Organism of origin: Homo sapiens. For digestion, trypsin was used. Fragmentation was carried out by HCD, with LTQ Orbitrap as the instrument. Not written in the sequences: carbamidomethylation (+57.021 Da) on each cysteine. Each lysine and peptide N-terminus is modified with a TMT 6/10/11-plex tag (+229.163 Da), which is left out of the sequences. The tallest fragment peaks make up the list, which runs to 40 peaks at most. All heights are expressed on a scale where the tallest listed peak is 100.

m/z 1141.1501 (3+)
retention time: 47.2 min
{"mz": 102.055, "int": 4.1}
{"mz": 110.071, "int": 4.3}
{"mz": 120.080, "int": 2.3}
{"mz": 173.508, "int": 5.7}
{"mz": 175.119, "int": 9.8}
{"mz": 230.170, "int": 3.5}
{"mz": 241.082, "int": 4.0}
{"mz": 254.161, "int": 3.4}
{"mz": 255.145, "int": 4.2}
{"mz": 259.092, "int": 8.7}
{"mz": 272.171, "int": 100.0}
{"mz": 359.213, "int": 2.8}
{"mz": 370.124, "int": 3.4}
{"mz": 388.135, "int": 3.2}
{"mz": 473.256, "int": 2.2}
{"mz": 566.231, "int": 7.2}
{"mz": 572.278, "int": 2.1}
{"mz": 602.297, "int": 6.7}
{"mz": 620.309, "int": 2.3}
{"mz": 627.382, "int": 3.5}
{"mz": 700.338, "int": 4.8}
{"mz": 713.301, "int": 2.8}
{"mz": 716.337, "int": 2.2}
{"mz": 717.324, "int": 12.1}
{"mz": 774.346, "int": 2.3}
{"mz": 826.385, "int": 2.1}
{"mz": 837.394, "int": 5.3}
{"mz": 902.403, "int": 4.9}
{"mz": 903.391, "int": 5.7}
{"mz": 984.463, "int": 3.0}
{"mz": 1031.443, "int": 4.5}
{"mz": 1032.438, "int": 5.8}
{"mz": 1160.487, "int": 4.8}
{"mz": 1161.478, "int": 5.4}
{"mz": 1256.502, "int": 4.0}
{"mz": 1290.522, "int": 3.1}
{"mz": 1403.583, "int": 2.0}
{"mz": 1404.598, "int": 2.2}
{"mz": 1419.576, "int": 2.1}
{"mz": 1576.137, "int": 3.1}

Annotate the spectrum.
y1 +R (175.119), y2 +P (272.171), y5 +QGD (572.278), y6 +Q (700.338), y7 +H (837.394), y8 +F (984.463), b1 +E (359.213), b2 +N (473.256), b3 +E (602.297), b4 +N (716.337), b6 +GE (902.403), b7 +E (1031.443), b8 +E (1160.487), y2-H2O (254.161), y2-NH3 (255.145), internal-EE-H2O (241.082), internal-EE (259.092), internal-EEE-H2O (370.124), internal-EEE (388.135), imm. E (102.055), imm. H (110.071), imm. F (120.080), whole tag (230.170)

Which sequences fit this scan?
ENENGEEEEEEAEFGEEDLFHQQGDPR
Match probability: 99%

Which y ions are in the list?
y1, y2, y5, y6, y7 and y8.